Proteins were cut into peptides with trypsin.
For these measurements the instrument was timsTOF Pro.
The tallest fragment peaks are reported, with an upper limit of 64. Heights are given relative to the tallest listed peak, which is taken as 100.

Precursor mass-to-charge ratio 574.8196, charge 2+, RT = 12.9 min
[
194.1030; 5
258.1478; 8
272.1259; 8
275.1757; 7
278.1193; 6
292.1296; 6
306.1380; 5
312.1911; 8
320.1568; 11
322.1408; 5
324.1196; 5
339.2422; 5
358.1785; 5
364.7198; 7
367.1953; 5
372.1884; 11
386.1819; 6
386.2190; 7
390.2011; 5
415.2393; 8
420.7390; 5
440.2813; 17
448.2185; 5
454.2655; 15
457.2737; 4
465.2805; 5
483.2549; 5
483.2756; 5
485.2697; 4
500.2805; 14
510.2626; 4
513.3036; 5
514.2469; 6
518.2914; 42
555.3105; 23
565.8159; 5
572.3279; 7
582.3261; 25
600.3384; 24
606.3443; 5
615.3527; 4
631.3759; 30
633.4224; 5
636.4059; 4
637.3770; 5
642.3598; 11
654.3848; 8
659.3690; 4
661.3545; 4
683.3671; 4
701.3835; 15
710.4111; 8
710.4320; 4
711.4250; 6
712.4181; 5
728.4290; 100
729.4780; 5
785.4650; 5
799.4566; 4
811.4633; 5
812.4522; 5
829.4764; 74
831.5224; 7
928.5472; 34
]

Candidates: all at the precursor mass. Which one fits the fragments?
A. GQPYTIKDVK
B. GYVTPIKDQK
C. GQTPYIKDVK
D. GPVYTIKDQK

B, GYVTPIKDQK.

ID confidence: 0.99
Ions assigned:
mz,ion
258.15,y2-NH3
275.18,y2
312.19,internal TPI
320.16,b3
364.72,y6++
372.19,y3-H2O
390.20,y3
415.24,y7++
454.27,internal PIKD
485.27,internal IKDQ
500.28,y4-H2O
518.29,y4
565.82,precursor-H2O++
582.33,internal PIKDQ
631.38,y5
710.41,y6-H2O
728.43,y6
811.46,y7-H2O
812.45,y7-NH3
829.48,y7
928.55,y8